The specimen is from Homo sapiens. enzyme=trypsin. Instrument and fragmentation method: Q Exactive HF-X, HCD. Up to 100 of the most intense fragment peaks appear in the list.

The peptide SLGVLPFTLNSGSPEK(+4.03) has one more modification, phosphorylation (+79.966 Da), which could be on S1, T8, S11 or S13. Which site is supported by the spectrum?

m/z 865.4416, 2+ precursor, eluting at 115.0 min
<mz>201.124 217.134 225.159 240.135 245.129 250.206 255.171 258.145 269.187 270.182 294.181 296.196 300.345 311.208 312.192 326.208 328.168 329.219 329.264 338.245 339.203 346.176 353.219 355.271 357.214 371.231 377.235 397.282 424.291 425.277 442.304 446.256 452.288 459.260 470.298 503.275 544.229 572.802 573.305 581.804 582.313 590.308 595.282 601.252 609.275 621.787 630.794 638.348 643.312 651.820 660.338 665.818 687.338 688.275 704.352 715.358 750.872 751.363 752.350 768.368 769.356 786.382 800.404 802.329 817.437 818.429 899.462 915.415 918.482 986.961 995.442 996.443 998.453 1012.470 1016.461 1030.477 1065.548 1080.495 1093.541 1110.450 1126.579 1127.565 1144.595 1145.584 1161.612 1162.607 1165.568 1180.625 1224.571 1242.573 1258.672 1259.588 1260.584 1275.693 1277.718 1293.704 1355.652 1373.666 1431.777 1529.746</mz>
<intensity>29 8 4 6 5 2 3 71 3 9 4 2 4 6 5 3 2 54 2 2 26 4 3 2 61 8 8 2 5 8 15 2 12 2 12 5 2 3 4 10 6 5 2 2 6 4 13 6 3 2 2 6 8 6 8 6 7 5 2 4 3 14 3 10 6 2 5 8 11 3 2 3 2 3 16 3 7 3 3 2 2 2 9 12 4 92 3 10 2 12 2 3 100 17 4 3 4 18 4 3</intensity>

For y4 at 544.229 and y5 at 601.252, S13 gives a match and placement on S11 gives none. The fragment evidence, y4 at 544.229, y7 at 802.329 and y8 at 915.415, agrees with S13 but not with T8. The ions b3 at 258.145, b4 at 357.214 and y11 at 1260.584 fit S13 and not S1. SLGVLPFTLNSGS(+79.97)PEK(+4.03), modified at S13.

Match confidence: 0.99
Interpreted peaks: 1260.584 = y11; 1162.607 = y11-H3PO4; 258.145 = b3; 357.214 = b4; 329.219 = a4; 201.124 = b2; 339.203 = b4-H2O; 1373.666 = y12; 1275.693 = y12-H3PO4; 1016.461 = y9; 442.304 = a5; 630.794 = y11^2; 470.298 = b5; 1242.573 = y11-H2O; 452.288 = b5-H2O; 918.482 = y9-H3PO4; 581.804 = y11-H3PO4^2; 802.329 = y7; 270.182 = internal LGV; 915.415 = y8; 377.235 = y3; 217.134 = internal PF-CO; 687.338 = y12^2; 704.352 = y7-H3PO4; 1065.548 = y10-H3PO4; 240.135 = b3-H2O; 638.348 = y12-H3PO4^2; 817.437 = y8-H3PO4; 245.129 = internal PF; 503.275 = y5-H3PO4; 590.308 = y6-H3PO4; 573.305 = internal PFTLN; 346.176 = internal PFT; 621.787 = y11-H2O^2; 1355.652 = y12-H2O; 1431.777 = y14-H3PO4; 1529.746 = y14; 459.260 = internal LPFT; 446.256 = y4-H3PO4; 544.229 = y4; 328.168 = internal PFT-H2O; 601.252 = y5; 660.338 = internal PFTLNS; 998.453 = y9-H2O